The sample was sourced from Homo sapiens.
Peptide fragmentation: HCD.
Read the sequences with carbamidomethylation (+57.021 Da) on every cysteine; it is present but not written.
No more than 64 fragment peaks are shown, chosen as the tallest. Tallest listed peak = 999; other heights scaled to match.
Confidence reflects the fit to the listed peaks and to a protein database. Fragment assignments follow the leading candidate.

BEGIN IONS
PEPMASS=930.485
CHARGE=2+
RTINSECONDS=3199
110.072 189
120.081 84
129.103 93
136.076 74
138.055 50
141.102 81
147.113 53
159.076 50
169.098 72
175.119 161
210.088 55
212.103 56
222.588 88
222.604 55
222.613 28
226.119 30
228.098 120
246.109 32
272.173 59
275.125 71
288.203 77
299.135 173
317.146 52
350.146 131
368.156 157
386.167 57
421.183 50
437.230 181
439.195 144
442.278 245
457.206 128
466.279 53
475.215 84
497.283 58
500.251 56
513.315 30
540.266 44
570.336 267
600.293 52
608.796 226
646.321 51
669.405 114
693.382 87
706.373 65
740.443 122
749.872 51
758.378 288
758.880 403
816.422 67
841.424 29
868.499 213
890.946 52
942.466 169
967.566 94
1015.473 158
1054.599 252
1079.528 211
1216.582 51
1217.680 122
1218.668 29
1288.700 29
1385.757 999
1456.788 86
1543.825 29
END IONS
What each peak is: 136.076 [imm Y], 141.102 [int(AP-CO)], 159.076 [b2], 169.098 [int(AP)], 175.119 [y1], 226.119 [int(GAP)], 228.098 [b3-H2O], 246.109 [b3], 288.203 [y2], 299.135 [b4-H2O], 317.146 [b4], 386.167 [b5-H2O], 442.278 [y4], 457.206 [b6-H2O], 475.215 [b6], 513.315 [y5], 570.336 [y6], 646.321 [int(PAYSVQ)], 669.405 [y7], 693.382 [y14 2+], 740.443 [y8], 868.499 [y9], 967.566 [y10], 1054.599 [y11], 1288.700 [y13], 1385.757 [y14], 1456.788 [y15], 1543.825 [y16]
Top hit: ASSASAPAYSVQAVGAPGLR
Match confidence: 99%
Molecular formula: C80H130N24O27
Explained intensity: 51%
Taxon: Homo sapiens
Observed mass: 1858.955 Da
Stretches of unproven order: A1-S2, A8-Y9, P17-G18